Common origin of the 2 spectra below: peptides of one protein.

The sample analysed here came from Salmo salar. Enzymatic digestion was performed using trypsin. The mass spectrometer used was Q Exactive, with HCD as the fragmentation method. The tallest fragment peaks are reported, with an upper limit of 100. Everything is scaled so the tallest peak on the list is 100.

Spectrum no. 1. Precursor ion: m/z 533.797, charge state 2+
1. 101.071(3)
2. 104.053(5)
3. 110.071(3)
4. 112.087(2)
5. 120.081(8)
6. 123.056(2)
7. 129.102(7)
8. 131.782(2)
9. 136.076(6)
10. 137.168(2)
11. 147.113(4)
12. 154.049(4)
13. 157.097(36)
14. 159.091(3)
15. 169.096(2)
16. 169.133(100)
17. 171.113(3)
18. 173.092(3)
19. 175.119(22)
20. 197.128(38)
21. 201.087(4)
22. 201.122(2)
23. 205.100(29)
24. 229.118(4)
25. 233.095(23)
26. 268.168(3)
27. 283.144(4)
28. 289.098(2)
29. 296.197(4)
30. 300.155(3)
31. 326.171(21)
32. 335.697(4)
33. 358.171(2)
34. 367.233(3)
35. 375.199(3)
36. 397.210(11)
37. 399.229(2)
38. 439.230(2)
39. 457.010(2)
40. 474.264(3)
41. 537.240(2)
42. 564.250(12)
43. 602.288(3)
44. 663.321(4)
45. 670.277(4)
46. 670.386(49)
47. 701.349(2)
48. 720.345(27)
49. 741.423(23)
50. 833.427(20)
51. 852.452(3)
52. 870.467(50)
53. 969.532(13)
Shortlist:
  PVEAPVVAER [99%]
Identified fragments: Imm-R-NH3 (112.087), AP internal (169.096), a2 (169.133), VA internal (171.113), EA-CO internal (173.092), y1 (175.119), b2 (197.128), EA internal (201.087), VE-CO internal (201.122), VE internal (229.118), APV internal (268.168), PVV internal (296.197), VEA internal (300.155), b3 (326.171), y6 2+ (335.697), y3-NH3 (358.171), APVV internal (367.233), y3 (375.199), b4 (397.210), y4 (474.264), y6 (670.386), y7 (741.423), y8-H2O (852.452), y8 (870.467), y9 (969.532)

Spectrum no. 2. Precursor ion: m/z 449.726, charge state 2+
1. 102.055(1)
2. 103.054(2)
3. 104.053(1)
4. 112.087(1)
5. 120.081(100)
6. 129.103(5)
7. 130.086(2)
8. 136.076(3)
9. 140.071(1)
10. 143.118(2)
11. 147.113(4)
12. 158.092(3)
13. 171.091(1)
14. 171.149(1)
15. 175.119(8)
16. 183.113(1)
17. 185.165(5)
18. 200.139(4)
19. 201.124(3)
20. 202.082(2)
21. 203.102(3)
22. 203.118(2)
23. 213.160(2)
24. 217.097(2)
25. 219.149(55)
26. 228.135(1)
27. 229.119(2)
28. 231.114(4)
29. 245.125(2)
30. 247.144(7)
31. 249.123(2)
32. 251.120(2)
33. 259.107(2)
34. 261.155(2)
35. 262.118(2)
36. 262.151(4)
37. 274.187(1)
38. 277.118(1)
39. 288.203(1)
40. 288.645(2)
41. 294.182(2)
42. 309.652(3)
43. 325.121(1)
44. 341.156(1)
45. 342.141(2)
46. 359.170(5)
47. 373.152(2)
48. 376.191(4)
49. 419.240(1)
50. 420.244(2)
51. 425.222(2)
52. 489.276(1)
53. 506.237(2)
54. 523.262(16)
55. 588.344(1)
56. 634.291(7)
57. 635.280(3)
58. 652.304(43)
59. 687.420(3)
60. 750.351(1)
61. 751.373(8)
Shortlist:
  FVEFNSR [99%]
Identified fragments: Imm-E (102.055), Imm-R-NH3 (112.087), Imm-F (120.081), y1-NH3 (158.092), y1 (175.119), VE-CO internal (201.124), NS internal (202.082), a2 (219.149), VE internal (229.119), y2-NH3 (245.125), b2 (247.144), EF-CO internal (249.123), EF-H2O internal (259.107), FN internal (262.118), y2 (262.151), EF internal (277.118), y3-NH3 (359.170), y4-NH3 (506.237), y5-H2O (634.291), y5-NH3 (635.280), y5 (652.304), y6 (751.373)

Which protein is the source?
Kininogen (LOC106584303, A0A1S3PBB7).

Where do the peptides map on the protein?
FVEFNSR (81-87), PVEAPVVAER (135-144).

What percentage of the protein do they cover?
17 of 375 residues; coverage 5%.